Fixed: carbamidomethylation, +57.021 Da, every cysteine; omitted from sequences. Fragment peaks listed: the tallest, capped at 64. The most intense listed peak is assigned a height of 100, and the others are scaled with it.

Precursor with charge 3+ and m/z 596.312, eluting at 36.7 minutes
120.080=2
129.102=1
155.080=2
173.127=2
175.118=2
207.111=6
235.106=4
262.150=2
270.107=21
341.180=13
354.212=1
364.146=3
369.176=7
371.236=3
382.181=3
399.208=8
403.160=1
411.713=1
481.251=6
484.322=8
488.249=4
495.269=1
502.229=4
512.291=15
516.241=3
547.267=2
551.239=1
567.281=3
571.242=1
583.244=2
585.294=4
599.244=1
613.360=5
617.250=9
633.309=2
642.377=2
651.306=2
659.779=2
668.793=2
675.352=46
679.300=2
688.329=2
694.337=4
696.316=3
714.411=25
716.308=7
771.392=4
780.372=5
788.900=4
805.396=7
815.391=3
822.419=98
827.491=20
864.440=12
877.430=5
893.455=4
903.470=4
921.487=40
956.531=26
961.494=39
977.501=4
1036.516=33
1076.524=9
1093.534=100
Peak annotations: {"y3^2+": 173.127, "y7": 864.440, "y8": 961.494, "y8^2+": 481.251, "b5": 585.294, "y1-H2O": 129.102, "b5-H2O": 567.281}
Candidates:
#1 NNDKIQLPSW[Dioxidation]VDVVK (prob. 25%)

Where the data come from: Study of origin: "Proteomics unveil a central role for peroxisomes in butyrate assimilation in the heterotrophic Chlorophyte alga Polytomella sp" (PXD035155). The sample is from Polytomella sp. SAG 198.80. The digesting enzyme was trypsin. MS instrument: Q Exactive HF.